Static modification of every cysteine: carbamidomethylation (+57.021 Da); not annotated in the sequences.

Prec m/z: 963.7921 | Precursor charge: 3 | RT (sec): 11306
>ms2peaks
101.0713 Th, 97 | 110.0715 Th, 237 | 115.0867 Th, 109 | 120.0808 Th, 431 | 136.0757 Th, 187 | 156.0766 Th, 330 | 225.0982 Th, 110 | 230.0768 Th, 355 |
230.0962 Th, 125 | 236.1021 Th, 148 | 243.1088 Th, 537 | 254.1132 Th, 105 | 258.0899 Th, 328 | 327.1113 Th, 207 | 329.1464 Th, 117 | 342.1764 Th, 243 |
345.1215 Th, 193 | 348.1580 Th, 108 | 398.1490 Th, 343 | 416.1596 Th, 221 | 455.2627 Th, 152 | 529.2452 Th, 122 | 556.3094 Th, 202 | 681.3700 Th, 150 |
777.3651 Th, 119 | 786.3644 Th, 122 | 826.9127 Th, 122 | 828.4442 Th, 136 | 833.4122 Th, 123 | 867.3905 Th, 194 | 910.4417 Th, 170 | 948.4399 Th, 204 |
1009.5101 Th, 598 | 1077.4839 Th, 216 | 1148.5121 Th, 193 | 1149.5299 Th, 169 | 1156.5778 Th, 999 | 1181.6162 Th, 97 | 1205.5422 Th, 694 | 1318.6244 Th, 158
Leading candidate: DNVPFHSLVFPCSALGAEDNYTLVSH (very strong)
Mods: only the fixed ones
Matched intensity: 85%
Bond coverage: 16 of 25
From protein: Methionine--tRNA ligase, cytoplasmic (MARS1, P56192)
Protein positions: 555-580
Protein's organism: Homo sapiens
Neutral mass: 2888.354 Da
Fragment ions: 156.0766: y1 +H, 243.1088: y2 +S, 342.1764: y3 +V, 455.2627: y4 +L, 556.3094: y5 +T, 833.4122: y7 +NY, 948.4399: y8 +D, 1077.4839: y9 +E, 1148.5121: y10 +A, 1205.5422: y11 +G, 1318.6244: y12 +L, 867.3905: y16^2, 230.0768: b2 +DN, 329.1464: b3 +V, 910.4417: b8, 1009.5101: b9 +V, 1156.5778: b10 +F, 786.3644: b14^2, 225.0982: y2-18, 777.3651: b14-18^2, 230.0962: internal-PC-28, 258.0899: internal-PC, 327.1113: internal-PCS-18, 345.1215: internal-PCS, 416.1596: internal-PCSA, 529.2452: internal-PCSAL, 681.3700: internal-PFHSLV, 110.0715: imm(H), 120.0808: imm(F), 136.0757: imm(Y)

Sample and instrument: The sample was obtained from Homo sapiens. Conditions of this sample: material: prostate tissue (FFPE radical prostatectomy); extract: whole cell protein extract, SAX fractionated; method: Super-SILAC spike-in reference, Q Exactive. The fragments were produced by HCD.